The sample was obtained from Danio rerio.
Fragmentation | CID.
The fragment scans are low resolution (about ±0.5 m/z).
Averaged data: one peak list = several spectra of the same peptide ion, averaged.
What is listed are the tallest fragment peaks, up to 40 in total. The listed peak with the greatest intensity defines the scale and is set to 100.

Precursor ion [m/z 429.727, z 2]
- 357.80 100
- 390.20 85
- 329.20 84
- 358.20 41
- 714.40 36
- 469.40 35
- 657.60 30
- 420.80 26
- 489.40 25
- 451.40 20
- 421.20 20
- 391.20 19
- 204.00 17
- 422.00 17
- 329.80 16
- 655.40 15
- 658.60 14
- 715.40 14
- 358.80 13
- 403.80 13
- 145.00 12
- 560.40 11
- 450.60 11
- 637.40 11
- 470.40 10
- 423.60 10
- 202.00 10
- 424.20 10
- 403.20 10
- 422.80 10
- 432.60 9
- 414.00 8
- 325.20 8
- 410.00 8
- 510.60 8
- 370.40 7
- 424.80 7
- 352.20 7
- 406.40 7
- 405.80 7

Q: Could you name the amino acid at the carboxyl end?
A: Residue: lysine (K).

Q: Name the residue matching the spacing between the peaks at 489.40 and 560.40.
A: Difference 71.00, in line with alanine (A) (residue mass 71.04).

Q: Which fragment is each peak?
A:
204.00 → y2
390.20 → y3
489.40 → y4
560.40 → y5
657.60 → y6
329.20 → y6^2
714.40 → y7
357.80 → y7^2
145.00 → b2
202.00 → b3
370.40 → b5
469.40 → b6
655.40 → b7
352.20 → b5-18
451.40 → b6-18
637.40 → b7-18
420.80 → precursor-18^2
391.20 → y3 iso1
470.40 → b6 iso1
658.60 → y6 iso1
715.40 → y7 iso1

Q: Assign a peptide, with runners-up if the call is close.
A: SGGPAVWGK
Estimated confidence: confident, 99%

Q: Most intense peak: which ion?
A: Assignment for m/z 357.80: y7^2, i.e. the last 7 residues (GPAVWGK), charge 2+.